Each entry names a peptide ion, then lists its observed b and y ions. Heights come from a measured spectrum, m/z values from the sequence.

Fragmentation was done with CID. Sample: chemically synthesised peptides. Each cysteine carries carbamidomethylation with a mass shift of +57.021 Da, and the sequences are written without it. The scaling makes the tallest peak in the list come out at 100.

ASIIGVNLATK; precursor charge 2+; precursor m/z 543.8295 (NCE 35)
248.160;13 (y2)
272.160;16 (b3)
319.198;6 (y3)
385.245;29 (b4)
408.253;4 (y8^2)
432.282;4 (y4)
442.266;7 (b5)
464.795;27 (y9^2)
508.311;2 (y10^2)
645.393;20 (y6)
655.377;2 (b7)
702.414;100 (y7)
768.461;3 (b8)
815.499;39 (y8)
839.499;12 (b9)
928.583;4 (y9)
940.546;4 (b10)

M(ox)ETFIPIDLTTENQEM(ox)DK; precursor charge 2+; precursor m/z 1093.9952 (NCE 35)
378.133;2 (b3)
525.201;3 (b4)
556.232;3 (y9^2)
638.285;13 (b5)
735.338;2 (b6)
775.356;3 (y13^2)
780.319;4 (y6)
831.898;7 (y14^2)
848.422;3 (b7)
905.432;2 (y15^2)
909.362;2 (y7)
955.956;2 (y16^2)
963.449;3 (b8)
1010.410;5 (y8)
1076.533;16 (b9)
1111.457;6 (y9)
1177.581;2 (b10)
1224.541;6 (y10)
1339.568;7 (y11)
1407.671;2 (b12)
1521.714;1 (b13)
1549.705;100 (y13)
1649.773;2 (b14)
1662.789;6 (y14)
1809.858;3 (y15)

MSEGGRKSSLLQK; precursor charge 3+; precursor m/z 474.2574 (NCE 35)
147.113;1 (y1)
219.080;5 (b2)
373.684;3 (b7^2)
388.255;2 (y3)
402.253;2 (y7^2)
417.200;2 (b8^2)
508.814;3 (y9^2)
537.325;20 (y10^2)
573.800;4 (b11^2)
588.372;2 (y5)
601.846;84 (y11^2)
618.266;2 (b6)
637.830;9 (b12^2)
645.362;100 (y12^2)
675.404;3 (y6)

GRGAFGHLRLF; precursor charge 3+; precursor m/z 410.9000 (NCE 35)
166.086;17 (y1)
214.130;2 (b2)
245.132;1 (b5^2)
279.170;3 (y2)
342.188;60 (b4)
343.211;46 (y5^2)
371.722;17 (y6^2)
398.714;7 (b8^2)
435.271;25 (y3)
445.256;3 (y7^2)
476.765;24 (b9^2)
480.774;1 (y8^2)
489.257;11 (b5)
509.285;14 (y9^2)
533.307;17 (b10^2)
546.278;48 (b6)
548.355;100 (y4)
683.337;3 (b7)
685.414;7 (y5)
742.436;3 (y6)

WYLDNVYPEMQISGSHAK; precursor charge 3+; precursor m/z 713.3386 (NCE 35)
293.651;1 (y6^2)
350.150;10 (b2)
414.222;2 (y8^2)
442.241;2 (y4)
463.234;3 (b3)
479.742;2 (y9^2)
499.262;3 (y5)
578.261;3 (b4)
586.294;8 (y6)
592.790;17 (y11^2)
674.322;46 (y12^2)
692.304;3 (b5)
699.378;7 (y7)
723.856;5 (y13^2)
780.877;13 (y14^2)
791.372;5 (b6)
827.437;2 (y8)
838.391;32 (y15^2)
894.933;100 (y16^2)
954.436;3 (b7)
958.477;2 (y9)
960.933;1 (b16^2)
976.465;17 (y17^2)
996.451;5 (b17^2)
1184.573;7 (y11)
1347.636;2 (y12)

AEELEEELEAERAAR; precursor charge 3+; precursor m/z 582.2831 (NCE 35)
201.087;9 (b2)
330.130;6 (b3)
337.191;4 (y6^2)
401.712;3 (y7^2)
443.214;4 (b4)
458.254;5 (y8^2)
522.775;6 (y9^2)
572.256;3 (b5)
587.297;6 (y10^2)
651.818;19 (y11^2)
708.360;36 (y12^2)
772.881;100 (y13^2)
837.402;3 (y14^2)

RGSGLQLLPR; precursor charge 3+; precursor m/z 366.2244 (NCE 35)
175.119;3 (y1)
193.132;4 (y3^2)
236.137;9 (b5^2)
249.674;17 (y4^2)
272.172;42 (y2)
300.167;87 (b6^2)
301.162;5 (b3)
313.703;23 (y5^2)
356.709;90 (b7^2)
358.183;24 (b4)
385.256;63 (y3)
413.251;49 (b8^2)
461.777;1 (b9^2)
470.782;2 (y9^2)
471.267;53 (b5)
498.340;100 (y4)
599.326;27 (b6)
626.398;2 (y5)
712.410;8 (b7)

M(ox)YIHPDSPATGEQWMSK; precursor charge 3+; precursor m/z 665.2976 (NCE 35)
234.145;20 (y2)
276.136;3 (y4^2)
311.106;11 (b2)
329.655;5 (b5^2)
340.165;7 (y5^2)
365.185;20 (y3)
387.168;8 (b6^2)
404.687;3 (y6^2)
424.190;20 (b3)
430.684;16 (b7^2)
433.197;15 (y7^2)
479.210;25 (b8^2)
483.721;74 (y8^2)
514.729;39 (b9^2)
519.240;13 (y9^2)
551.265;66 (y4)
561.249;31 (b4)
565.253;80 (b10^2)
567.766;26 (y10^2)
593.763;16 (b11^2)
611.282;15 (y11^2)
658.302;10 (b5)
679.323;41 (y5)
717.322;20 (y13^2)
722.314;34 (b13^2)
773.329;18 (b6)
785.851;13 (y14^2)
808.366;43 (y6)
815.354;44 (b14^2)
842.393;38 (y15^2)
860.361;61 (b7)
865.387;100 (y7)
880.874;75 (b15^2)
923.925;7 (y16^2)
924.390;41 (b16^2)
957.413;7 (b8)
966.435;49 (y8)
1028.451;49 (b9)
1037.472;13 (y9)
1129.498;11 (b10)
1134.525;7 (y10)
1186.520;3 (b11)

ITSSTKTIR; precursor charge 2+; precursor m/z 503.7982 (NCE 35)
175.119;9 (y1)
215.139;14 (b2)
259.176;2 (y4^2)
288.203;2 (y2)
309.700;3 (y5^2)
353.216;8 (y6^2)
389.251;19 (y3)
396.732;86 (y7^2)
447.256;100 (y8^2)
490.251;3 (b5)
517.346;12 (y4)
618.393;17 (y5)
705.425;17 (y6)
719.393;2 (b7)
792.457;57 (y7)
832.477;4 (b8)
893.505;7 (y8)